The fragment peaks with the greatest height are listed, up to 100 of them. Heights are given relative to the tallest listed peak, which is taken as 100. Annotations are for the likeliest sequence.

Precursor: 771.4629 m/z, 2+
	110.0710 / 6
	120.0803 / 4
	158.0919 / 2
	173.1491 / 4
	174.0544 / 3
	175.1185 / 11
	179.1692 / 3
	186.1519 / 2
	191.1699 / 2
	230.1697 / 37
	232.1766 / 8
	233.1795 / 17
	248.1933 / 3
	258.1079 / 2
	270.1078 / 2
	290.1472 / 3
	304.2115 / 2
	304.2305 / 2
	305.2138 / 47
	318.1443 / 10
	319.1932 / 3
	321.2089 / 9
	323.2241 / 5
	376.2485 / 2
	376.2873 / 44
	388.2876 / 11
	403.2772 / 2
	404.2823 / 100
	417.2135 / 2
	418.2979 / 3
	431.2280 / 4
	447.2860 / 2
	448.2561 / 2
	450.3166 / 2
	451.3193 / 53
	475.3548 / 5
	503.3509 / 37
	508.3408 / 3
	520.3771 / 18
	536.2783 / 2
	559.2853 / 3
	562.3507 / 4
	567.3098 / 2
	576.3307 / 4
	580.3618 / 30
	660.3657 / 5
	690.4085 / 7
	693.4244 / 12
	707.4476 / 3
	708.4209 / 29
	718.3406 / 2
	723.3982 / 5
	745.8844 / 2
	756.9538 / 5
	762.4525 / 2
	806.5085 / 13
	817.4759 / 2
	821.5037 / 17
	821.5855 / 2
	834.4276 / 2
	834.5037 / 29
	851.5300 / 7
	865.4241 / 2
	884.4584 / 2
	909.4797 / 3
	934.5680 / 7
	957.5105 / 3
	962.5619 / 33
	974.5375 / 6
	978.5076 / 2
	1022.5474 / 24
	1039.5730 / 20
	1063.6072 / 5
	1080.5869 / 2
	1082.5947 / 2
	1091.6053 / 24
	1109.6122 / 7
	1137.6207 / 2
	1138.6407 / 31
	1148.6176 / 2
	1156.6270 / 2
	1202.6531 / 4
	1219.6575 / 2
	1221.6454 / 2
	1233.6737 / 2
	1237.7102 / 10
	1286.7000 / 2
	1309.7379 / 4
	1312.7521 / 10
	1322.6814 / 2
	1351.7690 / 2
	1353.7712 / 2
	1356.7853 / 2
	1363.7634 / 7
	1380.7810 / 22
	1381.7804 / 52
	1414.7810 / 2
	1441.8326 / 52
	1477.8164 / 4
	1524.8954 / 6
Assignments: b1 404.2823; y1 451.3193; cleaved tag 305.2138; a1 376.2873; b2 503.3509; b5 962.5619; y6 1138.6407; y2 580.3618; y3 708.4209; b4 834.5037; y5-NH3 1022.5474; b6 1091.6053; y5 1039.5730; y4 821.5037; a4 806.5085; a3 693.4244; int. VW[Dioxidation] 318.1443; a5 934.5680; y3-H2O 690.4085; a2 475.3548; a6 1063.6072; int. VW[Dioxidation]L 431.2280; y2-H2O 562.3507; int. VW[Dioxidation]-CO 290.1472; int. VW[Dioxidation]LQ 559.2853; int. QE 258.1079; precursor-H2O 2+ 762.4525
Best hit: [TMTpro]-VVW[Dioxidation]LQEK[TMTpro]
Confidence: 90%
Not ruled out: n/a
Chemical formula: C59[13C]14H118N12[15N]4O19; Theoretical neutral mass: 1540.9110 Da; Share of listed intensity explained: 58%; Cleavages seen: 6 of 6; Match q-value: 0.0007

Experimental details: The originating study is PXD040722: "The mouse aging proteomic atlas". Taxon: Mus musculus. Sample conditions: strain: C57BL/6J; genotype: wild type; mixed in run: ages 6, 15, 24 and 30 months. Proteolysis was carried out with trypsin. Acquired on Orbitrap Fusion Lumos.